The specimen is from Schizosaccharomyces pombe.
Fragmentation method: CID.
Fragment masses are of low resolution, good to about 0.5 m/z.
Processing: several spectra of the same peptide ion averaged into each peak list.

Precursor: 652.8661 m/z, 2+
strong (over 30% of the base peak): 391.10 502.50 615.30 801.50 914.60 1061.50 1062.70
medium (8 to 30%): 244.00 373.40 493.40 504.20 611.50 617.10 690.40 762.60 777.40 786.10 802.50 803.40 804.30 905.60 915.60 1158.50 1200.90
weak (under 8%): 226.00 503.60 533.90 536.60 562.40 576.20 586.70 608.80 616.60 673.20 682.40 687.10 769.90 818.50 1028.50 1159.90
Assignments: 373.40 -> y3 +LIK, 502.50 -> y4 +E, 615.30 -> y5 +L, 801.50 -> y6 +W, 914.60 -> y7 +L, 1061.50 -> y8 +F, 244.00 -> b2 +NE, 391.10 -> b3 +F, 504.20 -> b4 +L, 690.40 -> b5 +W, 1158.50 -> b9, 226.00 -> b2-H2O, 673.20 -> b5-NH3, 1028.50 -> b8-NH3, 503.60 -> y4 M+1, 802.50 -> y6 M+1, 915.60 -> y7 M+1, 1062.70 -> y8 M+1
Sequence: NEFLWLELIK (prob. 99%)
Modifications: none | Chemical formula: C64H97N13O16 | Share of listed intensity explained: 74% | Stretches of unproven order: N1-E2